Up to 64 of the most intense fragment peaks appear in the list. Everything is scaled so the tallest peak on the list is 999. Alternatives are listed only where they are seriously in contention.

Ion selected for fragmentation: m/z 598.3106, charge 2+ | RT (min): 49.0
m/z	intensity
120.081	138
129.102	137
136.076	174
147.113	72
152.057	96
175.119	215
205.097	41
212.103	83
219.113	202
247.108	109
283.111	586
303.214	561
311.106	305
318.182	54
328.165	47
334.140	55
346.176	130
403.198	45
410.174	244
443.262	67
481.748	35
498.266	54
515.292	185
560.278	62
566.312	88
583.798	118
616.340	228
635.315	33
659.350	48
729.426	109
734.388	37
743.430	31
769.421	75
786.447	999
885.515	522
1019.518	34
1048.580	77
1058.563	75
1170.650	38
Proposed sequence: M(+15.99)YVGLTPDKR (0.99)
Molecular formula: C52H86N14O16S
Calculated mass: 1194.6067 Da
Backbone bonds with an ion: 8 of 9
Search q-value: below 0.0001
Species: Homo sapiens
Matched peaks: Y immonium (136.076) | y1+ (175.119) | b2-CH4SO+ (247.108) | a2+ (283.111) | y2+ (303.214) | b2+ (311.106) | b3-CH4SO+ (346.176) | b4-CH4SO+ (403.198) | b3+ (410.174) | y8++ (443.262) | y4-NH3+ (498.266) | y4+ (515.292) | precursor-CH4SO++ (566.312) | y5+ (616.340) | y6+ (729.426) | y7-NH3+ (769.421) | y7+ (786.447) | y8+ (885.515) | y9+ (1048.580)

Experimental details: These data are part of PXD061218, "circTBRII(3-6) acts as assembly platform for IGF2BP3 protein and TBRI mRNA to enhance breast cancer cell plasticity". organism=Homo sapiens. Sample details: strain: MDA-MB-231; material: cell lysate; extract: RNA pull-down with biotinylated antisense probe, on-bead tryptic digest. Digestion: trypsin. Acquired on Orbitrap Exploris 480 with HCD.